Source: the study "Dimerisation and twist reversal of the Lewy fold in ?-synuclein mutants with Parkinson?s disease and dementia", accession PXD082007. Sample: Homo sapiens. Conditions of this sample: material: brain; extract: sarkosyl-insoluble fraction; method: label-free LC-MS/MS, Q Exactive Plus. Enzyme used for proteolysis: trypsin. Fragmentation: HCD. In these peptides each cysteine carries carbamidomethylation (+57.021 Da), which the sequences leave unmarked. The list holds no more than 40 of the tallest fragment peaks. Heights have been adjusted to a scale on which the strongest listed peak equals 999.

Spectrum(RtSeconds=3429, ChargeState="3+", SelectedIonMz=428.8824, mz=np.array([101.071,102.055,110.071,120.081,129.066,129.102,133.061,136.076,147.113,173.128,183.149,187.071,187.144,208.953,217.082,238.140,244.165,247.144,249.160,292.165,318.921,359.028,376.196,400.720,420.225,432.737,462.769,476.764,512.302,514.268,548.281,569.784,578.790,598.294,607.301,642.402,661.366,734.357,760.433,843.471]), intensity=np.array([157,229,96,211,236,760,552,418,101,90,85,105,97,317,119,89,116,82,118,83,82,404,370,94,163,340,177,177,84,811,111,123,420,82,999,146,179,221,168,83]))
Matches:
#1 AGEYIFERGSR, probability 99%
Modifications: none; Share of listed intensity explained: 52%; Bonds covered: 6 of 10; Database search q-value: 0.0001; Source protein: Methylmalonate-semialdehyde/malonate-semialdehyde dehydrogenase [acylating], mitochondrial (ALDH6A1, Q02252); Location: 265-275; Neutral mass: 1283.625 Da; Residues the ladder does not order: F6-E7, R8-R11
Assignments: 101.071 is a2 | 102.055 is imm. E | 120.081 is imm. F | 129.066 is b2 | 136.076 is imm. Y | 187.071 is internal-GE | 238.140 is y4^2+ | 376.196 is y6^2+ | 432.737 is y7^2+ | 514.268 is y8^2+ | 569.784 is y9-18^2+ | 578.790 is y9^2+ | 598.294 is y10-18^2+ | 607.301 is y10^2+ | 734.357 is y6-17